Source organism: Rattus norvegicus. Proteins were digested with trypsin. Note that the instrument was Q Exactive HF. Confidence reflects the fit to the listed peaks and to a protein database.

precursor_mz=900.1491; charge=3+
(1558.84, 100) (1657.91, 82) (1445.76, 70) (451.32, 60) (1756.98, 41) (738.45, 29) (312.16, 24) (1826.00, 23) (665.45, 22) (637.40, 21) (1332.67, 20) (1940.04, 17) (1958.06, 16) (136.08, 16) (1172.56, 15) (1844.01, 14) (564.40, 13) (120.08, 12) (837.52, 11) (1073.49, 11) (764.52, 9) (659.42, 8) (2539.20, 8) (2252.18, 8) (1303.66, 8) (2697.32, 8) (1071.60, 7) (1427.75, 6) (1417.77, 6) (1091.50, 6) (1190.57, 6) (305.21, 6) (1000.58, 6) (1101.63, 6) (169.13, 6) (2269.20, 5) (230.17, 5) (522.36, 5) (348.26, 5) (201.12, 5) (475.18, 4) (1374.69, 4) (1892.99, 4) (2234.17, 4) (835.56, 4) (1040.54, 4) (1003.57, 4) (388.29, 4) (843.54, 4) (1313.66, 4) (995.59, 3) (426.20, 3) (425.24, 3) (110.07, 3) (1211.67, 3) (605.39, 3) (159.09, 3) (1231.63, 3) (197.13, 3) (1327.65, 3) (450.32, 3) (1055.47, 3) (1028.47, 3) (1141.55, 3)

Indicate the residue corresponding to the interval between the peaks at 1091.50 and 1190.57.
Peak-to-peak difference 99.07; matches valine (V), residue mass 99.07.

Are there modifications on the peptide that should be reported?
Yes. Reportable: carbamidomethylation on C17 and a TMTpro tag on K22.

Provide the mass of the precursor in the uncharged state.
Subtract 1.00728 from the m/z and multiply the result by 3: 2697.425 Da.

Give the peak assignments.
{"Imm-F": 120.08, "tag ion": 305.21, "y1": 451.32, "b4-NH3": 475.18, "y2": 564.40, "y3": 665.45, "y4": 764.52, "y5": 835.56, "y6": 995.59, "b10-H2O": 1073.49, "b10": 1091.50, "b11-H2O": 1172.56, "b11": 1190.57, "y8": 1211.67, "b12": 1303.66, "b13": 1374.69}

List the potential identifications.
QTFDLADAQTVLALSEC(cam)AVTLK(tmtpro) [very high, 99%]

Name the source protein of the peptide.
Exportin-T (Xpot, A0A8I5ZT11), residues 884 to 905.

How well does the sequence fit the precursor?
Theory gives m/z 900.1479; the error is then +1.3 ppm.

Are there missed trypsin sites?
Zero.